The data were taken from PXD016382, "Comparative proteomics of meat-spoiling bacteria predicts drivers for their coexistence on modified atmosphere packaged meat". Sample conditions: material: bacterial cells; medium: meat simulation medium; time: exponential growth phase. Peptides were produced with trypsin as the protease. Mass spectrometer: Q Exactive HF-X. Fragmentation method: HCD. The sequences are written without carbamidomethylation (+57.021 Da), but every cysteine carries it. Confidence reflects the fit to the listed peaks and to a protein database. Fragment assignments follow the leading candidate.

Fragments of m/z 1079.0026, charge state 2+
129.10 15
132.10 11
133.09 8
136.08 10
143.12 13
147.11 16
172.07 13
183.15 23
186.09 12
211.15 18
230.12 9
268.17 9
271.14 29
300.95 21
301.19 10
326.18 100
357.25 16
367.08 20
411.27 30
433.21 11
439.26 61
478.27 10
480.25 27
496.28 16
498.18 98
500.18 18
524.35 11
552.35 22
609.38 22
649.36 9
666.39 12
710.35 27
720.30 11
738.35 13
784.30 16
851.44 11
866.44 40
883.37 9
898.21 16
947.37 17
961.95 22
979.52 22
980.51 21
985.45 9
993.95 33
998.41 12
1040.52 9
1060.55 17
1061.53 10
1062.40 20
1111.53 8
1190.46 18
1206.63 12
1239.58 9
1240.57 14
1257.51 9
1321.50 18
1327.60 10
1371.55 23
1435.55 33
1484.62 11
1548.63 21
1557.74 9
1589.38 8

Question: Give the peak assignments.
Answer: y1 147.11, y4 433.21, y7 784.30, y8 947.37, y9 1062.40, y10 1190.46, y11 1321.50, y12 1435.55, y13 1548.63, y17(2+) 993.95, b3 268.17, b5 496.28, y1-18 129.10, y8-64 883.37, y11-64 1257.51, y12-64 1371.55, y17-64(2+) 961.95, y17-17(2+) 985.45, b5-18 478.27, a2 143.12, int(PLD) 326.18, int(IPLD) 439.26, int(PLDII) 552.35, int(PLDIIN) 666.39, Y immonium 136.08

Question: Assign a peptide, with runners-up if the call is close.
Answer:
1. GIPLDIINMQDYGM[+15.9949]M[+15.9949]NGDK	very high, 99%

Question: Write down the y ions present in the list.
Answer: y1, y4, y7, y8, y9, y10, y11, y12, y13 and y17.

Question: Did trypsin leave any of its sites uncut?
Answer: Missed sites: 0.